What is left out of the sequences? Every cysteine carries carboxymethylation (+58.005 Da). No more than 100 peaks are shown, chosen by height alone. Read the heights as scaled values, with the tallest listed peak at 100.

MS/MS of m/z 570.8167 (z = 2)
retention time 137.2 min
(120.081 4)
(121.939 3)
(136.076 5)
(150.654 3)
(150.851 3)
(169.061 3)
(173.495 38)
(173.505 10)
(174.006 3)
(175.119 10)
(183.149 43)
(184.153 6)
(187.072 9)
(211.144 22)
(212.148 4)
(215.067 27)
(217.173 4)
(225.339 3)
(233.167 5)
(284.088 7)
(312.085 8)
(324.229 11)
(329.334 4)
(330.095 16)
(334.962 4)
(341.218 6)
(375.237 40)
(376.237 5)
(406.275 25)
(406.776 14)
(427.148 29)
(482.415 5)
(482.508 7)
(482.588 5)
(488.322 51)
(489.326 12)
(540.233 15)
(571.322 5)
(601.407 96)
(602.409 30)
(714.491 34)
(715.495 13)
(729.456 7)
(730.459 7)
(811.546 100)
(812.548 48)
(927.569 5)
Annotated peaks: 811.546 y7; 601.407 y5; 488.322 y4; 812.548 y7 M+1; 183.149 int(PI-CO); 375.237 y3; 714.491 y6; 602.409 y5 M+1; 427.148 b4; 215.067 b2; 406.275 y7 2+; 211.144 int(PI); 330.095 b3; 540.233 b5; 406.776 y7 2+ M+1; 715.495 y6 M+1; 489.326 y4 M+1; 324.229 int(PIL); 175.119 y1; 187.072 a2; 312.085 b3-H2O; 184.153 int(PI-CO) M+1; 376.237 y3 M+1; 212.148 int(PI) M+1
Peptide call: (fo)-DADPILISLR
Posterior probability: 0.85
Mods: formylation on the N-terminus
Chemical formula: C50H85N13O17
Error: +0.2 ppm
Bonds covered: 7 of 9
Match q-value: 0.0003
Protein match: Coronin-1B (CORO1B, Q9BR76)
Species: Homo sapiens
Observed mass: 1139.619 Da

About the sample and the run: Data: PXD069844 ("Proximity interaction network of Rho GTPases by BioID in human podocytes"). The sample originates from Homo sapiens. Conditions of this sample: material: immortalized podocytes, streptavidin pulldown; treatment: BioID bait Rac1; genotype: nucleotide-free mutant. Digestion of the proteins employed trypsin. Spectrometer: Orbitrap Fusion.